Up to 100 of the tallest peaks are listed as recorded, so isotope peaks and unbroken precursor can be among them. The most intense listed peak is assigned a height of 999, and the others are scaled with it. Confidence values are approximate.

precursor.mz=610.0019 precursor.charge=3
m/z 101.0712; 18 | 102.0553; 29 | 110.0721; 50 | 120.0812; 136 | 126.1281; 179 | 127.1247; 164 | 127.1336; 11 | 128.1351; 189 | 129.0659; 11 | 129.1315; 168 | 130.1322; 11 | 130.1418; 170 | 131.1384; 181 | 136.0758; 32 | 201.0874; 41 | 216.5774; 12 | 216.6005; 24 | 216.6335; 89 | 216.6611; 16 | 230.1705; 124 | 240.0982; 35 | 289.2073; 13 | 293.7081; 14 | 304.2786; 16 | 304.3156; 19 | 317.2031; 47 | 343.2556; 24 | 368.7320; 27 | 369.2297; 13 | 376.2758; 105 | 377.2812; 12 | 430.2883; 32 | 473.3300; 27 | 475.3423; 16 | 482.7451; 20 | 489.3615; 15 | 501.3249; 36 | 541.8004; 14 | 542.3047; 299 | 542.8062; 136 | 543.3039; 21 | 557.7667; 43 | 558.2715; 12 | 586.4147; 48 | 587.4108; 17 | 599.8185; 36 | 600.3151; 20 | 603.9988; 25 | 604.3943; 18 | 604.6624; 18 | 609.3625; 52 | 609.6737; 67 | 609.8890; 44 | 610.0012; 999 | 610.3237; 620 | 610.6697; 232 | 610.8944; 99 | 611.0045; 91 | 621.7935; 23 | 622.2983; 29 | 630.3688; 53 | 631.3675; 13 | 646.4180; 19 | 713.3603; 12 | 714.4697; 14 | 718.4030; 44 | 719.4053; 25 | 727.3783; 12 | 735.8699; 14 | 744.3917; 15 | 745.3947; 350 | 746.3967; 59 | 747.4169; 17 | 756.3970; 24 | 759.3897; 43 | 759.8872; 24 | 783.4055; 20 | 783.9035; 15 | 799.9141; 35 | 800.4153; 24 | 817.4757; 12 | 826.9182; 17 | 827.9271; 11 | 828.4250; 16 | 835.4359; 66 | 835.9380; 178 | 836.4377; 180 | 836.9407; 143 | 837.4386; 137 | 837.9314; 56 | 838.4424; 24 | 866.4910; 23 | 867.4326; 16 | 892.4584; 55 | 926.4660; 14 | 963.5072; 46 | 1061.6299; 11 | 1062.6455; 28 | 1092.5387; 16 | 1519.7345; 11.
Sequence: (+229.16)-SLAEDFAEQPIK(+229.16) with a sodium ion in place of a proton (+21.982 Da) (unlocalised) (prob. 90%)
Source protein: Hypoxia up-regulated protein 1 (Hyou1, Q63617); Position in protein: 159-170; Organism: Rattus norvegicus; Neutral mass: 1826.984 Da
Ion assignments: precursor³⁺ (610.0012), b5 (745.3947), y7²⁺ (542.3047), reporter (128.1351), reporter (131.1384), reporter (126.1281), reporter (130.1418), reporter (129.1315), reporter (127.1247), F immonium (120.0812), y7²⁺ isotope (542.8062), tag ion (230.1705), y1 (376.2758), b5 isotope (746.3967), b6 (892.4584), b4 (630.3688), y3 (586.4147), b1 (317.2031), b7 (963.5072), internal AE (201.0874), y8²⁺ (599.8185), b3 (501.3249), b2 (430.2883), E immonium (102.0553), a3 (473.3300), precursor-H2O³⁺ (603.9988), y11²⁺ (756.3970), y7²⁺ 2nd isotope (543.3039), y8²⁺ isotope (600.3151), Q immonium (101.0712), y2 (489.3615), y4 (714.4697), y3²⁺ (293.7081), a1 (289.2073), b4 isotope (631.3675), y1 isotope (377.2812), b5-H2O (727.3783), reporter (127.1336), reporter (130.1322)

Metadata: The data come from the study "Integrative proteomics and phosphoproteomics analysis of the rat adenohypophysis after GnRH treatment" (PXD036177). Taxon: Rattus norvegicus. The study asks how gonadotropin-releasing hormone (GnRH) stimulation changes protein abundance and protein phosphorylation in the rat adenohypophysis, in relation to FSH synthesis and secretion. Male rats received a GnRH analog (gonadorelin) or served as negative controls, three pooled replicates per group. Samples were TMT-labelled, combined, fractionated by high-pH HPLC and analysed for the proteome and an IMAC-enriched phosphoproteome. Experimental condition: material: adenohypophysis; multiplexed conditions: negative control and GnRH (gonadorelin) treated. Peptides were produced with trypsin as the protease. Recorded with HCD fragmentation (instrument: Q Exactive HF).